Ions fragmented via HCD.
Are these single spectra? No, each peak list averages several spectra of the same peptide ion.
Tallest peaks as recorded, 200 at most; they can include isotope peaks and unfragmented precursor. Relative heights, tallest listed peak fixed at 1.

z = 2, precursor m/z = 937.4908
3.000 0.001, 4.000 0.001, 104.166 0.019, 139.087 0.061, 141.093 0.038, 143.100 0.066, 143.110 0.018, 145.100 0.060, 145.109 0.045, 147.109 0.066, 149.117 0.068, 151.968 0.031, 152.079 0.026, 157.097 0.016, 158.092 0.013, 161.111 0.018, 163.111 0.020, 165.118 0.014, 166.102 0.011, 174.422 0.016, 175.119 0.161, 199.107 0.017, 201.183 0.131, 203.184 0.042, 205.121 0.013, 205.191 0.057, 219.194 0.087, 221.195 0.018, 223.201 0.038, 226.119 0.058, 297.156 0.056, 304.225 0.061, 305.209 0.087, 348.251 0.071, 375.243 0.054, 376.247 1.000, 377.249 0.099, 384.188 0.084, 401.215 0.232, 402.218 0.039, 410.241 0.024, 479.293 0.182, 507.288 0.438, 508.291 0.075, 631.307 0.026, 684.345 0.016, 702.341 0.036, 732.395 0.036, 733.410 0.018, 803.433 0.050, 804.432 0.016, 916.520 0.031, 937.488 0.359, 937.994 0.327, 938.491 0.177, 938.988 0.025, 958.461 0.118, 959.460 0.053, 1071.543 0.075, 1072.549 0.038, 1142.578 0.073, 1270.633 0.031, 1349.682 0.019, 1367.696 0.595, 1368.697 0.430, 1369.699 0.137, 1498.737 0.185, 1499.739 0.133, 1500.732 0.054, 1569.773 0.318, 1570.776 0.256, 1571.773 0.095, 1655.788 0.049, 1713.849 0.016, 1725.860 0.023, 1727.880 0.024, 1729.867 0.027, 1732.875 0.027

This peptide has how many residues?
Peptide length = 15 residues.

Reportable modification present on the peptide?
Yes, list an iTRAQ 8-plex tag on the N-terminus.

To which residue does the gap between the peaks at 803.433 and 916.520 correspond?
Gap of 113.087 observed, consistent with residue mass 113.084 for leucine or isoleucine (L/I).

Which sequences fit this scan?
{"(itraq8)-AMPQALGAQATEPER": 0.99}

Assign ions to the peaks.
m/z 376.25: b1
m/z 1367.70: y13
m/z 507.29: b2
m/z 1368.70: y13 isotope
m/z 937.49: p²⁺
m/z 937.99: p²⁺ isotope
m/z 401.22: y3
m/z 1498.74: y14
m/z 479.29: a2
m/z 938.49: p²⁺ 2nd isotope
m/z 175.12: y1
m/z 1369.70: y13 2nd isotope
m/z 1499.74: y14 isotope
m/z 958.46: y9
m/z 377.25: b1 isotope
m/z 305.21: tag ion
m/z 384.19: y3-NH3
m/z 508.29: b2 isotope
m/z 1071.54: y10
m/z 1142.58: y11
m/z 348.25: a1
m/z 226.12: internal-PQ
m/z 297.16: internal-PQA
m/z 1500.73: y14 2nd isotope
m/z 959.46: y9 isotope
m/z 803.43: b5
m/z 402.22: y3 isotope
m/z 1072.55: y10 isotope
m/z 732.40: b4
m/z 702.34: y6
m/z 1270.63: y12
m/z 916.52: b6
m/z 631.31: y5
m/z 938.99: p²⁺ 3rd isotope
m/z 410.24: internal-PQAL
m/z 1349.68: y13-H2O
m/z 733.41: b4 isotope
m/z 804.43: b5 isotope
m/z 684.35: y13²⁺
m/z 158.09: y1-NH3

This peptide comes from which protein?
Pyruvate dehydrogenase [ubiquinone] (poxB, P07003), residues 411 to 425.

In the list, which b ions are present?
b1, b2, b4, b5 and b6.

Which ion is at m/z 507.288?
m/z 507.288 is identified as b2, representing the first 2 residues (AM), charge 1+.

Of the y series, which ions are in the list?
y1, y3, y5, y6, y9, y10, y11, y12, y13 and y14.